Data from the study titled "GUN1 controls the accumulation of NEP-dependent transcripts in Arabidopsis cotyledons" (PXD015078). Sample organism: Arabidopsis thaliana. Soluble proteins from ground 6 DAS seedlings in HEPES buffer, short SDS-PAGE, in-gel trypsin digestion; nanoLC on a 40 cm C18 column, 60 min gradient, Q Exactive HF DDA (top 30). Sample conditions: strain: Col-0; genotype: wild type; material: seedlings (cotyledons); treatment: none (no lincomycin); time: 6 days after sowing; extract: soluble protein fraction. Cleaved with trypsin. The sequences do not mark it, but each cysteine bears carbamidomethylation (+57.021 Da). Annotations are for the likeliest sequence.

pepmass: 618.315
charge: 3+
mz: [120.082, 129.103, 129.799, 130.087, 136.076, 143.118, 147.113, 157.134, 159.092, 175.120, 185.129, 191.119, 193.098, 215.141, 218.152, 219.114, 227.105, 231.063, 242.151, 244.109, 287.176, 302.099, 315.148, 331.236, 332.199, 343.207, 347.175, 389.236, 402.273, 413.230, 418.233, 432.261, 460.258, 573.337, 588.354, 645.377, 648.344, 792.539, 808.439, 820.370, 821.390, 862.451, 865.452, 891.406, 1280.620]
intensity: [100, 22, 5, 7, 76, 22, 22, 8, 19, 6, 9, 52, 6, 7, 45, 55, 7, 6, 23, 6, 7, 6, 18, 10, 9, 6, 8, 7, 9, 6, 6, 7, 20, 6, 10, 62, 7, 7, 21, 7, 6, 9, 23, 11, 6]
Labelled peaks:
- imm. F, 120.082
- y1-H2O+, 129.103
- y1-NH3+, 130.087
- imm. Y, 136.076
- y1+, 147.113
- internal IA-CO, 157.134
- imm. W, 159.092
- internal IA, 185.129
- a2+, 191.119
- y2+, 218.152
- b2+, 219.114
- internal DD, 231.063
- internal IAG, 242.151
- internal GW, 244.109
- internal ADD, 302.099
- internal GWA, 315.148
- y3+, 331.236
- b3+, 332.199
- y4+, 402.273
- a5+, 432.261
- b5+, 460.258
- b6+, 573.337
- y5+, 588.354
- y6+, 645.377
- y7+, 808.439
Possible identities:
1) AFIAGIADDNGYGWAIAK - 99%
Modifications: none
Elemental formula: C86H125N21O25
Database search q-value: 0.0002